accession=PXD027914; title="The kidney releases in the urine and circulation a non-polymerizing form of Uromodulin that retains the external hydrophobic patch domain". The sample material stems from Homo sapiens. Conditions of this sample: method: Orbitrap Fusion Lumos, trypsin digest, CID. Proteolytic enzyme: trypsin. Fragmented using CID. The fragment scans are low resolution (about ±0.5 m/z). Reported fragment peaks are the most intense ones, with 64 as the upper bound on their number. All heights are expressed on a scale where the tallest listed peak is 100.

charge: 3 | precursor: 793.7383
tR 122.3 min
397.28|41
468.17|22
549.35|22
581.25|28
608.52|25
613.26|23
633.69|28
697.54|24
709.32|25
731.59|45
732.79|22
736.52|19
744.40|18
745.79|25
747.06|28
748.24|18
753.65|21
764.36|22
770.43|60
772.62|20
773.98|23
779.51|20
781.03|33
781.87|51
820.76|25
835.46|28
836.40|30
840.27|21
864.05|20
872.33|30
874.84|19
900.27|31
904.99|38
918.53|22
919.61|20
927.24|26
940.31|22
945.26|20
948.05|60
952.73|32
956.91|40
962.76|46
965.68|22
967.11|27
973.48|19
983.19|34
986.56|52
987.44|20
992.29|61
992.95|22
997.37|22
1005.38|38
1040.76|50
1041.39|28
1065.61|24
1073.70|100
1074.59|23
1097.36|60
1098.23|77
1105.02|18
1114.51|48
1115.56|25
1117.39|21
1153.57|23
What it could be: {"TGREEFLTAFLQNYQLAYSK": 0.99}
Chemical formula: C109H163N27O33
Precursor error: +1.0 ppm
Matched intensity: 32%
Bond coverage: 11 of 19
Organism: Homo sapiens
Neutral mass: 2378.193 Da
Order not fixed by the main ion series: T1-L7, T8-A9, F10-L11
Matched peaks:
  397.28 y3
  468.17 y4
  581.25 y5
  697.54 b12 2+
  709.32 y6
  773.98 y13 2+
  836.40 b14 2+
  872.33 y7
  900.27 b15 2+
  956.91 b16 2+
  986.56 y8
  992.29 b17 2+
  1005.38 b9
  1073.70 b18 2+
  1114.51 y9
  1115.56 y9 isotope
  1117.39 b19 2+